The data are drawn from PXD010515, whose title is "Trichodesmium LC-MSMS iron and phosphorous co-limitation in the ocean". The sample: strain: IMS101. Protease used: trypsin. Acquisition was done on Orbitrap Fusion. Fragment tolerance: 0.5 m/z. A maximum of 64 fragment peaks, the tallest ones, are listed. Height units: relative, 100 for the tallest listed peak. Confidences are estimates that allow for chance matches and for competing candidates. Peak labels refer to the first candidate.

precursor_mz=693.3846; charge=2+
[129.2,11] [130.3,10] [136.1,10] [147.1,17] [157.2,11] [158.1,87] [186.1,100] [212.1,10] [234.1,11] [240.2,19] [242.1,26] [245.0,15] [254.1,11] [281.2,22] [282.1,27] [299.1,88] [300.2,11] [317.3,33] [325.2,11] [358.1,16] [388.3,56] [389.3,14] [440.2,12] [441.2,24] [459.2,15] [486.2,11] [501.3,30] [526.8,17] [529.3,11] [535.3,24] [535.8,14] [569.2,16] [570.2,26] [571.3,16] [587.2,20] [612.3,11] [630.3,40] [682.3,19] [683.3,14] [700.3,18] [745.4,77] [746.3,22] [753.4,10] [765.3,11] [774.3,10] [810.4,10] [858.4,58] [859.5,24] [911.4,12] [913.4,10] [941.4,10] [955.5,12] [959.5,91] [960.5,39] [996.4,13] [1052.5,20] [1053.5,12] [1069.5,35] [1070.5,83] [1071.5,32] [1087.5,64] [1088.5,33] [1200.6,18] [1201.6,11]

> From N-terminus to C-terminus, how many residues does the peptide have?
13 residues.

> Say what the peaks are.
y1+ +K at 147.1, y3+ +GI at 317.3, y4+ +A at 388.3, y5+ +I at 501.3, y6+ +E at 630.3, y7+ +D at 745.4, y8+ +L at 858.4, y9+ +T at 959.5, y10+ +Q at 1087.5, y11+ +I at 1200.6, b2+ +NA at 186.1, b3+ +I at 299.1, b10+ at 1069.5, y2-H2O+ at 242.1, y6-H2O+ at 612.3, y10-NH3+ at 1070.5, b3-H2O+ at 281.2, b3-NH3+ at 282.1, b10-NH3+ at 1052.5, a2+ at 158.1, y4+ M+1 at 389.3, y7+ M+1 at 746.3, y8+ M+1 at 859.5, y9+ M+1 at 960.5, b10-NH3+ M+1 at 1053.5, y10-NH3+ M+1 at 1071.5, y10+ M+1 at 1088.5, y11+ M+1 at 1201.6

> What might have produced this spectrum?
- NAIQTLDEIAGIK (confident, 99%)

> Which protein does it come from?
2-amino-4-hydroxy-6-hydroxymethyldihydropteridine diphosphokinase (Tery_0688, Q118E9), residues 34 to 46.

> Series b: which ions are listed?
b2, b3 and b10.

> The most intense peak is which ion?
The ion at m/z 186.1 is b2+, corresponding to the first 2 residues (NA), charge 1+.